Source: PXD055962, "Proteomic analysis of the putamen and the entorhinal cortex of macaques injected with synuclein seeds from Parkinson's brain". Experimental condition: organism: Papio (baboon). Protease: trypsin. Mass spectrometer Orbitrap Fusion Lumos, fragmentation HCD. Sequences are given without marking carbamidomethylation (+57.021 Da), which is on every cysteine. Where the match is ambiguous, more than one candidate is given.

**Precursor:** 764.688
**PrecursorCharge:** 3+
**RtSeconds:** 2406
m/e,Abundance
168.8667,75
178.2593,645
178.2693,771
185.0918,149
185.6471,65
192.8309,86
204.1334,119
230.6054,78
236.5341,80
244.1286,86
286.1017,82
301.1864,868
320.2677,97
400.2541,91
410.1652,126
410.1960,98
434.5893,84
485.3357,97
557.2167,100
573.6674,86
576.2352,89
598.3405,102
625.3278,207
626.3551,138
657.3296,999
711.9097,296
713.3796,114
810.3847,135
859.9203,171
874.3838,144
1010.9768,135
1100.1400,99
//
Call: [+42.0106]-AASSSEVSEM[+15.9949]KGVEESPEVPGK - fairly confident, 90%
Modifications: acetylation on the N-terminus and oxidation on M10 | Elemental formula: C94H154N24O40S | Explained intensity: 28% | Backbone bonds with an ion: 7 of 21 | Protein: Proline rich transmembrane protein 2 (PRRT2, A0A096NMJ3) | Protein positions: 2-23
Ion assignments: 301.19 [y3], 185.09 [b2], 626.36 [y6], 1010.98 [y19^2], 204.13 [y2], 713.38 [y7], 557.22 [b6-H2O], 400.25 [y4], 244.13 [a3]